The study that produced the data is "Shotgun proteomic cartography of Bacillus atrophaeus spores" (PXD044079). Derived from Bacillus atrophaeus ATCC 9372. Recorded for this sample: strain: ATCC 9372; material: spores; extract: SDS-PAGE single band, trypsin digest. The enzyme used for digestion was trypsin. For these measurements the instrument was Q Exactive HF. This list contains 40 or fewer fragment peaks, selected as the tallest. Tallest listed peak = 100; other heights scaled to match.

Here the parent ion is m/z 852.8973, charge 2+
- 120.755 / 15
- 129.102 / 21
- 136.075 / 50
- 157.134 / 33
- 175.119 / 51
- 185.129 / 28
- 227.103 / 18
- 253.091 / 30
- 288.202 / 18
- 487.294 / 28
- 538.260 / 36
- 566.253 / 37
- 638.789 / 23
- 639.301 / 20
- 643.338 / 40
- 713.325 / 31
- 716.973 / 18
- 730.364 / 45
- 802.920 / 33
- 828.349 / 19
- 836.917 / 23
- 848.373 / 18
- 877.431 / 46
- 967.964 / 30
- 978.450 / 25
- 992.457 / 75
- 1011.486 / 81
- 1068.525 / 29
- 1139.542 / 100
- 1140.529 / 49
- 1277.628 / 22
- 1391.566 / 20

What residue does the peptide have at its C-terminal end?
The residue is arginine (R).

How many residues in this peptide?
A total of 14 residues.

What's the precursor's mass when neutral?
The neutral mass is 1703.780 Da, from (m/z − 1.00728) × 2.

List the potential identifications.
AIEDHFDFSPELER
Chance of being right: 99%

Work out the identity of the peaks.
157.134 = a2 | 175.119 = y1 | 185.129 = b2 | 227.103 = int. PE | 253.091 = int. DH | 538.260 = a5 | 566.253 = b5 | 638.789 = y10^2+ | 643.338 = y5 | 713.325 = b6 | 730.364 = y6 | 828.349 = b7 | 877.431 = y7 | 992.457 = y8 | 1139.542 = y9

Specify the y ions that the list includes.
y1, y5, y6, y7, y8, y9 and y10.